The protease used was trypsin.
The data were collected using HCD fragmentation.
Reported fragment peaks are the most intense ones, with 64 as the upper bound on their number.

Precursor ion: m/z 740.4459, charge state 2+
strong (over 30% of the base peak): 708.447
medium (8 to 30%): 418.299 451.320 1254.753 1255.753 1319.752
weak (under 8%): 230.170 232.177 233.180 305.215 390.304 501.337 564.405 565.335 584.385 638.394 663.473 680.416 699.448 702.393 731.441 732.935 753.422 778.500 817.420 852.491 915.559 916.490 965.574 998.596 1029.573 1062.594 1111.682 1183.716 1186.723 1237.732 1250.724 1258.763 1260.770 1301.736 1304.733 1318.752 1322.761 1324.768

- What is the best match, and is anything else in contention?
    [TMTpro]-IM[Oxidation]HDVIK[TMTpro] (confidence 99%)

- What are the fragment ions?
  precursor-CH4SO++ = 708.447, y1 = 451.320, b1 = 418.299, y3 = 663.473, y6-CH4SO = 998.596, a1 = 390.304, b4-CH4SO = 753.422, y5 = 915.559, y2 = 564.405, y4 = 778.500, b6 = 1029.573, b6-CH4SO = 965.574, b4 = 817.420, b5-CH4SO = 852.491, b5 = 916.490, y6 = 1062.594, precursor-H2O++ = 731.441, whole tag = 305.215, b2 = 565.335, b2-CH4SO = 501.337, b3-CH4SO = 638.394, b3 = 702.393